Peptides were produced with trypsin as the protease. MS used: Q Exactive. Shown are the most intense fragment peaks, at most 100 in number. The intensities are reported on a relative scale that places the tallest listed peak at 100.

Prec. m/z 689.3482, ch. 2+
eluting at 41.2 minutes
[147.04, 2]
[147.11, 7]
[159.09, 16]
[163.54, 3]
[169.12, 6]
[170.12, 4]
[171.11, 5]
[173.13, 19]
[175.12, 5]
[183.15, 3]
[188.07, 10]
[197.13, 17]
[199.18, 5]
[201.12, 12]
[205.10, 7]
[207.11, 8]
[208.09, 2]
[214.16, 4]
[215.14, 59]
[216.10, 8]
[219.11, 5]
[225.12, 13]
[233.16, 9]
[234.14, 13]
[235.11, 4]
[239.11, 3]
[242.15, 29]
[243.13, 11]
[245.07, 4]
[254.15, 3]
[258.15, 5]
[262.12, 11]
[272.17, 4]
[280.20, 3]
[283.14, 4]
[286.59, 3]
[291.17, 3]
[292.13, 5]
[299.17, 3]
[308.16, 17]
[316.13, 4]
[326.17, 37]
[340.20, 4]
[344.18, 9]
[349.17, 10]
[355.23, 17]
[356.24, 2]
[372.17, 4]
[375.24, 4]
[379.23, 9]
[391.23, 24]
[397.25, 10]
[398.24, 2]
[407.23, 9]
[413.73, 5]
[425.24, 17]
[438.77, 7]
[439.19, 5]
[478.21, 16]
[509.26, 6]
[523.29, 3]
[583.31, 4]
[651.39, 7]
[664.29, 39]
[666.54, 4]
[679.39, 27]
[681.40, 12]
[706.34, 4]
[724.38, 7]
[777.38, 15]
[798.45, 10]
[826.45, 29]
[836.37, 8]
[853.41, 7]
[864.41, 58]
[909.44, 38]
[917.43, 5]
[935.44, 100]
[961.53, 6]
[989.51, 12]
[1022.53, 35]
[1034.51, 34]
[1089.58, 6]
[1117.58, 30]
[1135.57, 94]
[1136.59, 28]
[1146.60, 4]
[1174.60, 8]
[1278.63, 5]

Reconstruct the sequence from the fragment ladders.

The neutral mass calculated from the precursor m/z 689.3482 and charge 2+ is 1376.682 Da.

y ladder (C-terminus first), start = water + proton (19.018):
y1 147.11: +128.09 = K
y2 234.14: +87.03 = S
y3 349.17: +115.03 = D
y4 478.21: +129.04 = E
y5 664.29: +186.08 = W
y6 777.38: +113.09 = L/I
y7 864.41: +87.03 = S
y8 935.44: +71.03 = A
y9 1034.51: +99.07 = V
Gap between the last y ion and the whole peptide (MH+): 343.18 = residues left unassigned

b series, read from the N-terminus, starting from a proton (1.007):
b2 243.13: +242.12 = possibly E + L/I, or K + N (order not shown)
b3 344.18: +101.05 = T

These singly charged ions give only part of the sequence: <242.12>TVASLWEDSK. Leu and Ile weigh the same, so both are written L.

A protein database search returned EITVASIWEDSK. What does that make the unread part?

The gap of 242.12 is EI, calculated 242.127.
Total: 1376.682 Da calculated, 1376.682 Da from the precursor.

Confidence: secure, 99%
Peak identities: 147.11: y1+ +K, 234.14: y2+ +S, 349.17: y3+ +D, 478.21: y4+ +E, 664.29: y5+ +W, 777.38: y6+ +I, 864.41: y7+ +S, 935.44: y8+ +A, 1034.51: y9+ +V, 243.13: b2+ +EI, 344.18: b3+ +T, 917.43: y8-H2O+, 225.12: b2-H2O+, 326.17: b3-H2O+, 425.24: b4-H2O+, 583.31: b6-H2O+, 215.14: a2+, 171.11: int(VA), 173.13: int(TV-CO), 201.12: int(TV), 245.07: int(ED), 316.13: int(WE), 159.09: imm. W